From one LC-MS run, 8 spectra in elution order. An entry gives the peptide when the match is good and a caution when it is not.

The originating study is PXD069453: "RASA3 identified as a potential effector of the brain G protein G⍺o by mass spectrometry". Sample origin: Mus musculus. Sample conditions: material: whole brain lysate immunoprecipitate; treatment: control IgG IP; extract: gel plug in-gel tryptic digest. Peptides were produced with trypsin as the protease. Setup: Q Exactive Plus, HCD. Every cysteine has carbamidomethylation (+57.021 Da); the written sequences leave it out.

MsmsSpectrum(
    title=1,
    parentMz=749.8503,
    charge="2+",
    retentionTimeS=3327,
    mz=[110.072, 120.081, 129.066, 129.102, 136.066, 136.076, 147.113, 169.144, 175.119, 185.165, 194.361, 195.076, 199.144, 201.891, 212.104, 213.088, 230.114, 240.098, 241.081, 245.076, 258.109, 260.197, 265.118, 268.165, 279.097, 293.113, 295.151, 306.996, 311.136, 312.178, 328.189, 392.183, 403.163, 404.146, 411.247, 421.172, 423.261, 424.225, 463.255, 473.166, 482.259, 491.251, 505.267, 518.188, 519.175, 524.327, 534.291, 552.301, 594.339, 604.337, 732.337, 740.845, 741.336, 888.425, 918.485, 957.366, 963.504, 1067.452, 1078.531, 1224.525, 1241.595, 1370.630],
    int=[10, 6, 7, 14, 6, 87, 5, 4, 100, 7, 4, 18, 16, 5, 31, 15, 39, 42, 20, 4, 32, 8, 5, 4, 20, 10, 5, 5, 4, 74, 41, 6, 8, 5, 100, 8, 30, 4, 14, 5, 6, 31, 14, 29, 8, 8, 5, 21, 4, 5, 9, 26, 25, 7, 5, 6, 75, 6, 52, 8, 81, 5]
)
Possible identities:
1. QEYDE(-h2o)SGPSIVHR: 35%
2. QEYDES(-h2o)GPSIVHR: 35%
3. QEYDESGPS(-h2o)IVHR: 20%
The peaks do not settle the modification site.
Fragment annotation (best match): 110.07 = imm. H; 136.08 = imm. Y; 175.12 = y(1); 230.11 = a(2); 240.10 = b(2)-H2O; 241.08 = b(2)-NH3; 258.11 = b(2); 265.12 = int. EY-CO; 279.10 = int. YD; 293.11 = int. EY; 295.15 = y(2)-NH3; 312.18 = y(2); 403.16 = b(3)-H2O; 404.15 = b(3)-NH3; 411.25 = y(3); 421.17 = b(3); 482.26 = y(9)(2+); 518.19 = b(4)-H2O; 519.18 = b(4)-NH3; 524.33 = y(4); 594.34 = y(5)-NH3; 740.85 = precursor-H2O(2+); 741.34 = precursor-NH3(2+); 957.37 = b(9)-H2O; 963.50 = y(9); 1078.53 = y(10); 1241.60 = y(11); 1370.63 = y(12)

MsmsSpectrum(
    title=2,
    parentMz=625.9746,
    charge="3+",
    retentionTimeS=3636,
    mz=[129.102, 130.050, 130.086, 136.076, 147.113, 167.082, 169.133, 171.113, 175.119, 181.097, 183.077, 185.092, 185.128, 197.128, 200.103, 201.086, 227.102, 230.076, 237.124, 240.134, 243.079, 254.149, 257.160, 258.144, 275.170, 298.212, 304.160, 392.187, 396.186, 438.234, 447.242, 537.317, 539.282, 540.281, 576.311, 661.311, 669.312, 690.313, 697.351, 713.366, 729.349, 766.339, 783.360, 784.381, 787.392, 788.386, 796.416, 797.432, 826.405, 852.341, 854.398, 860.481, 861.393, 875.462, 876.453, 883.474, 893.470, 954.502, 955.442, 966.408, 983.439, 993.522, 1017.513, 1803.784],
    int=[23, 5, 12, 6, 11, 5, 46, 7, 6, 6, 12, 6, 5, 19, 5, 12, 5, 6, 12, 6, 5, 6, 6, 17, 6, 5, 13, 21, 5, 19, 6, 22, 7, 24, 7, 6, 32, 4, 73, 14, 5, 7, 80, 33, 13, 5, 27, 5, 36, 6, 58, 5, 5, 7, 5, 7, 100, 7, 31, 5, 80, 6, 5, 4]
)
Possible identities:
1. (+26)-LREDENAEPVGTTYQK: 80%
Fragment annotation: 129.10 = y(1)-H2O; 130.09 = y(1)-NH3; 136.08 = imm. Y; 147.11 = y(1); 169.13 = int. PV-CO; 183.08 = int. AE-H2O; 197.13 = int. PV; 201.09 = int. AE; 227.10 = int. EP; 254.15 = int. PVG; 257.16 = y(2)-H2O; 258.14 = y(2)-NH3; 275.17 = y(2); 392.19 = b(6)(2+); 438.23 = y(3); 447.24 = y(8)(2+); 539.28 = y(4); 540.28 = b(4); 669.31 = b(5); 697.35 = y(6); 766.34 = b(6)-NH3; 783.36 = b(6); 796.42 = y(7); 826.41 = a(7); 854.40 = b(7); 875.46 = y(8)-H2O; 876.45 = y(8)-NH3; 893.47 = y(8); 955.44 = a(8); 966.41 = b(8)-NH3; 983.44 = b(8)

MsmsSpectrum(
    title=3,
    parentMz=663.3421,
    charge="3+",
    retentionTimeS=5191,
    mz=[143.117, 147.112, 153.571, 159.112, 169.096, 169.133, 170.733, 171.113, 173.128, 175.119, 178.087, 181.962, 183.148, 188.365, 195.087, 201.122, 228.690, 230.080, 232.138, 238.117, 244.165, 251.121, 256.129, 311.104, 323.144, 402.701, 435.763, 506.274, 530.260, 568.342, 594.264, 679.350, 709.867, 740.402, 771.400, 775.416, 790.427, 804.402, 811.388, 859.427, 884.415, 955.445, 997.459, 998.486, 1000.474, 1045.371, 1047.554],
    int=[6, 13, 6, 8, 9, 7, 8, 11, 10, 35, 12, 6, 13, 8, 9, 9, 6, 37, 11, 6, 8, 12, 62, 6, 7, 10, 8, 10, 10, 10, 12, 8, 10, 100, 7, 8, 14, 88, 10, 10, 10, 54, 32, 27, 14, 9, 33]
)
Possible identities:
1. (ac)-VNIHGGAVSLGHPIGM(ox)SGAR: 35%
Fragment annotation: 175.12 = y(1); 238.12 = b(2)-H2O; 256.13 = b(2); 323.14 = int. HGGA; 402.70 = y(8)(2+); 506.27 = b(4); 594.26 = y(6); 740.40 = y(8)-CH4SO; 790.43 = b(8); 804.40 = y(8); 859.43 = b(9)-H2O; 998.49 = y(10); 1047.55 = b(11)

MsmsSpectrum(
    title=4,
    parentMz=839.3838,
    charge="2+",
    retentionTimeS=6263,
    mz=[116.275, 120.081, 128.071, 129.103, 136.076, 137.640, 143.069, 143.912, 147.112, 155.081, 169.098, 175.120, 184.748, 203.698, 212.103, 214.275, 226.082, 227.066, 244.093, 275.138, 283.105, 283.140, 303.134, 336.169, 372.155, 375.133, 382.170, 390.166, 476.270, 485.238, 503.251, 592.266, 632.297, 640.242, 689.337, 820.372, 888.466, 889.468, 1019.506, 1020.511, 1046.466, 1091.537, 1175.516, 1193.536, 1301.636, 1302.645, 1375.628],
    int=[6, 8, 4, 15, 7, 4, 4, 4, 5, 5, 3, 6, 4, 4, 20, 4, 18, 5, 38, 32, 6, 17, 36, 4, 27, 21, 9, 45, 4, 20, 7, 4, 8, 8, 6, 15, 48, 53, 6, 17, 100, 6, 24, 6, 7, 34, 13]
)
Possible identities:
1. (+26)-FESLEPEMNNQASR: 85%
Share of listed intensity explained: 49%; Bonds covered: 7 of 13; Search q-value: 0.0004; Protein: Spectrin beta chain, non-erythrocytic 1 (Sptbn1, Q62261); Order not fixed by the main ion series: F1-E2, P6-E7, N9-S13
Fragment annotation: 120.08 = imm. F; 175.12 = y(1); 275.14 = a(2); 303.13 = b(2); 372.16 = b(3)-H2O; 375.13 = int. EMN; 390.17 = b(3); 485.24 = b(4)-H2O; 503.25 = b(4); 632.30 = b(5); 689.34 = y(6); 820.37 = y(7); 1046.47 = y(9); 1175.52 = y(10); 1375.63 = y(12)

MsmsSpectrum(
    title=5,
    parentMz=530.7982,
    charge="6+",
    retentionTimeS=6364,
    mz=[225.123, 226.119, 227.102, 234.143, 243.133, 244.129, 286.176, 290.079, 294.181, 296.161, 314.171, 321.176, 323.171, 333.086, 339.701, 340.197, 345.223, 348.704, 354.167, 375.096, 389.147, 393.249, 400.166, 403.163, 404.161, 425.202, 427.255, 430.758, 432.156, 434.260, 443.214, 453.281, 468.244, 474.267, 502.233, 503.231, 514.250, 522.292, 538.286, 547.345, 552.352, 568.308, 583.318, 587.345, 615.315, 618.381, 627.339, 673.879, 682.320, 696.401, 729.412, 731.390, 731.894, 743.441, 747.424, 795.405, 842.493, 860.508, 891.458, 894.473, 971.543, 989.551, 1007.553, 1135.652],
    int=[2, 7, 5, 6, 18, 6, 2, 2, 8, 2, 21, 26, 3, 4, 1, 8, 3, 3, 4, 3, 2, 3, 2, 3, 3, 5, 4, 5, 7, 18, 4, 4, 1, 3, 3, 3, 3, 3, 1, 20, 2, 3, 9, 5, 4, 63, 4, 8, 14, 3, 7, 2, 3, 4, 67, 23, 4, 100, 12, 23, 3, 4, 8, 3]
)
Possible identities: no peptide assigned

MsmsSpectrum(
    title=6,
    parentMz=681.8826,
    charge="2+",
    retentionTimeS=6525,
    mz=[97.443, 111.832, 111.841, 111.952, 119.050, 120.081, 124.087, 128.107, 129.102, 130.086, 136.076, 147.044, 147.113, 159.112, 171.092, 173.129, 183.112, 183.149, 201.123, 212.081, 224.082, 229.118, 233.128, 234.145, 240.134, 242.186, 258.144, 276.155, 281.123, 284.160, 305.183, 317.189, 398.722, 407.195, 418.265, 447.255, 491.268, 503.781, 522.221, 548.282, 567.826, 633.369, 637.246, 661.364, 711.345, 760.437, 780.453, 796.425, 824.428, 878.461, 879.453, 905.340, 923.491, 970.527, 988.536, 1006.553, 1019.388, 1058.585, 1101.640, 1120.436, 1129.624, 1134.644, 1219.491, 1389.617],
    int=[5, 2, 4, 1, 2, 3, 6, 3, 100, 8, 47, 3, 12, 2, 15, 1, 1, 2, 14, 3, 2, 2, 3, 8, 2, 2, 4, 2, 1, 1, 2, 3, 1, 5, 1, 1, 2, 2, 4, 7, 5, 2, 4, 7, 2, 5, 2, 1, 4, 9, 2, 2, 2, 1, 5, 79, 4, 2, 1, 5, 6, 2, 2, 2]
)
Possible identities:
1. DLKPENLLLASK with a sodium ion in place of a proton (+21.982 Da); the site is not settled: 90%
Fragment annotation: 129.10 = y(1)-H2O; 130.09 = y(1)-NH3; 147.11 = y(1); 201.12 = a(2); 229.12 = b(2); 234.15 = y(2); 305.18 = y(3); 418.27 = y(4); 503.78 = y(9)(2+); 567.83 = y(10)(2+); 988.54 = y(9)-H2O; 1006.55 = y(9); 1058.59 = b(9); 1129.62 = b(10); 1134.64 = y(10)

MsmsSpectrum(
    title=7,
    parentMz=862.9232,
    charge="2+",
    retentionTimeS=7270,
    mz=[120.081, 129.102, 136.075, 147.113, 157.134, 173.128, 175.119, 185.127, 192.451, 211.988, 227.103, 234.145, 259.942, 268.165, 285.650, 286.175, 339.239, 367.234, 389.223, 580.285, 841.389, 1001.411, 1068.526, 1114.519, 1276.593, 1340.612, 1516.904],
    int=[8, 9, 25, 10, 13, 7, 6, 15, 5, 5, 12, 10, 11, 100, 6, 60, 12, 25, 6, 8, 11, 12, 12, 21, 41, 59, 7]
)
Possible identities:
1. ALTVPELTQQ(deam)M(ox)FDSK: 50%
2. ALTVPELTQ(deam)QM(ox)FDSK: 45%
The peaks do not settle the modification site.
Fragment annotation (best match): 120.08 = imm. F; 129.10 = y(1)-H2O; 147.11 = y(1); 157.13 = a(2); 185.13 = b(2); 227.10 = int. PE; 234.15 = y(2); 268.17 = b(3)-H2O; 286.18 = b(3); 367.23 = b(4)-H2O; 1001.41 = y(8); 1114.52 = y(9); 1340.61 = y(11)

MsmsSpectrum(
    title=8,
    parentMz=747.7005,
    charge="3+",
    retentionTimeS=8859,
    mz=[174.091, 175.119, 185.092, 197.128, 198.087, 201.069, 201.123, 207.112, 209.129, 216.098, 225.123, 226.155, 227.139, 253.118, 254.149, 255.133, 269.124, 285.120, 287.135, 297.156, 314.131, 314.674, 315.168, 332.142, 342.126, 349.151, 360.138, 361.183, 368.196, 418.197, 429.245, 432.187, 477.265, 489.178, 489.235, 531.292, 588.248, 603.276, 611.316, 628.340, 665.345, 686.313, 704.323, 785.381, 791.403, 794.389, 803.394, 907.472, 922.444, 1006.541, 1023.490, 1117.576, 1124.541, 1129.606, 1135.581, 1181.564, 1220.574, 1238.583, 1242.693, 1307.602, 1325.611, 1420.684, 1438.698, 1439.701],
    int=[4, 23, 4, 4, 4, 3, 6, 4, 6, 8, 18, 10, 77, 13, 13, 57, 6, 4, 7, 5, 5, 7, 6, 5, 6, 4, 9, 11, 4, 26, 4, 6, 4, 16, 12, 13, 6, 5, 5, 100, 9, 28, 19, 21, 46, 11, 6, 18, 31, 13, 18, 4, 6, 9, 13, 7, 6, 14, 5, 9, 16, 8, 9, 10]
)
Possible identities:
1. (+26)-DLYANTVLSGGTTMYPGIADR: 45%
2. (+26)-DLYANTVLSGGTTMYPGLADR: 45%
The I/L forms fit the peaks equally well.
Fragment annotation (best match): 175.12 = y(1); 198.09 = int. NT-H2O; 201.12 = int. TV; 216.10 = int. NT; 227.14 = a(2); 255.13 = b(2); 269.12 = int. ANT-H2O; 287.14 = int. ANT; 297.16 = int. NTV-H2O; 314.67 = y(6)(2+); 315.17 = int. NTV; 349.15 = int. YAN; 361.18 = y(3); 418.20 = b(3); 489.24 = b(4); 531.29 = y(5); 603.28 = b(5); 611.32 = y(6)-NH3; 628.34 = y(6); 686.31 = b(6)-H2O; 704.32 = b(6); 785.38 = b(7)-H2O; 791.40 = y(7); 803.39 = b(7); 922.44 = y(8); 1023.49 = y(9); 1124.54 = y(10); 1181.56 = y(11); 1220.57 = y(12)-H2O; 1238.58 = y(12); 1307.60 = y(13)-H2O; 1325.61 = y(13); 1420.68 = y(14)-H2O; 1438.70 = y(14); 1439.70 = y(14) iso1